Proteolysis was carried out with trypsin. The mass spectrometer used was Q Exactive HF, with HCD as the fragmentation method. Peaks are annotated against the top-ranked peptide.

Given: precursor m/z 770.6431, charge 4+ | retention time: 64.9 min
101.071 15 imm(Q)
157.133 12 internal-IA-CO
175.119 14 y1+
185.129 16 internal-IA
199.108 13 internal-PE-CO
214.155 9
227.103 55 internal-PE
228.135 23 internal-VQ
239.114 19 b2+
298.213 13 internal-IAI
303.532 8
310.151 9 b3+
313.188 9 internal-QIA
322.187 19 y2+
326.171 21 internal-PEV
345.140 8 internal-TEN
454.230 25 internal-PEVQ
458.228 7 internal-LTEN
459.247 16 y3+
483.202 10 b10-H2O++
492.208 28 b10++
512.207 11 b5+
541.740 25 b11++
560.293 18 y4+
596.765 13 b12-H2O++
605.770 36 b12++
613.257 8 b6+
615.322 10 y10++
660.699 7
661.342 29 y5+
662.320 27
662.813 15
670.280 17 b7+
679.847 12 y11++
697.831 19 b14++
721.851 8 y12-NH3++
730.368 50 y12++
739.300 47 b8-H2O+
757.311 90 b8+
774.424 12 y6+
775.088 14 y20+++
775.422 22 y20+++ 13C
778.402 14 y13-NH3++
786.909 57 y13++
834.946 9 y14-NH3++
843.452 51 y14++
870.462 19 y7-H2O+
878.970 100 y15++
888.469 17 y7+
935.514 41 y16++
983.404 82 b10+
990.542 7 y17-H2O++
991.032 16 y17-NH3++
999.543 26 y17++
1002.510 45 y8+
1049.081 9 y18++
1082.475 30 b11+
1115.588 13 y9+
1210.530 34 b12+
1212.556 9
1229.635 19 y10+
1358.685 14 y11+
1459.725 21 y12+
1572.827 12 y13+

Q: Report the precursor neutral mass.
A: (m/z − 1.00728) × 4 = 3078.543 Da.

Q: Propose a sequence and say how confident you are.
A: THASDTGSPEVQIAILTENINNLTTHFR
Match probability: 0.99

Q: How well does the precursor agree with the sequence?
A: Compared with the calculated m/z (770.6415), the error amounts to +2.0 ppm.

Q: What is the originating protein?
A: Small ribosomal subunit protein uS15 (rpsO, A0ABT6TJP5, Cohnella hashimotonis), residues 17 to 44.

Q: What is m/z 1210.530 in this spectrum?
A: Assignment for m/z 1210.530: b12+, i.e. the first 12 residues (THASDTGSPEVQ), charge 1+.